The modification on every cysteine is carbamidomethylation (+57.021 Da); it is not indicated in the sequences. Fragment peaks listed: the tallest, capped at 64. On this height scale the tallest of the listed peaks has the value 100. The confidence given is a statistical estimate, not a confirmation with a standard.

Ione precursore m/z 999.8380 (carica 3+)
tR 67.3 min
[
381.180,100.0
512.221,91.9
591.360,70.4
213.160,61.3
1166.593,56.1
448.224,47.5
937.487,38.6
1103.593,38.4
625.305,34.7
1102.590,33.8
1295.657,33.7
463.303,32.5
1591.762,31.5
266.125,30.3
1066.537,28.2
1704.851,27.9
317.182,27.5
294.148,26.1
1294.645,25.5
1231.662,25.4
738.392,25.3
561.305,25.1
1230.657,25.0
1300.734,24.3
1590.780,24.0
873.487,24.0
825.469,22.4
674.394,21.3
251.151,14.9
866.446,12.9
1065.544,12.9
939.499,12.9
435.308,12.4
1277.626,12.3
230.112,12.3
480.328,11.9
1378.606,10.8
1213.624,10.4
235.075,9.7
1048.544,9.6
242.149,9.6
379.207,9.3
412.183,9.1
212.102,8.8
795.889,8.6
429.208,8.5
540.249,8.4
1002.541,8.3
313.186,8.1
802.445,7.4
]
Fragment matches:
381.180,y3
512.221,y4
591.360,b5
213.160,b2
1166.593,y10
448.224,y4-CH4SO
937.487,y8
1103.593,y10-CH4SO iso1
625.305,y5
1102.590,y10-CH4SO
1295.657,y11 iso1
463.303,b4
266.125,internal HQ
1066.537,b21++
317.182,y3-CH4SO
294.148,y2
1294.645,y11
1231.662,y11-CH4SO iso1
738.392,y6
561.305,y5-CH4SO
1230.657,y11-CH4SO
1590.780,b16
873.487,y8-CH4SO
825.469,b7
674.394,y6-CH4SO
251.151,internal LH
866.446,y7
1065.544,y9
435.308,a4
1277.626,y11-NH3
230.112,internal QT
235.075,internal SM(+15.99)
242.149,internal IQ
379.207,internal LHQ
212.102,internal QT-H2O
795.889,b16++
429.208,internal QTQA
313.186,internal AQL
802.445,y7-CH4SO
Best match: VLLHQPHGGFGGTSSDIQTQAQLIMSM(+15.99)K - near certain, 99%
Modifications: oxidation on M27 | Molecular formula: C129H209N37O41S2 | Calculated mass: 2996.4848 Da | Matched intensity: 87% | Backbone bonds with an ion: 15 of 27 | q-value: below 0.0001 | Measured neutral mass: 2996.492 Da | Stretches of unproven order: V1-L2, L3-H4, P6-H7, G8-D16, M27-K28

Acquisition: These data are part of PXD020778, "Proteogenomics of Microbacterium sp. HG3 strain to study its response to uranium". In terms of species, the sample is from Microbacterium sp. The sample: strain: HG3. The digest was prepared with trypsin. What were the spectra measured on? Q Exactive HF.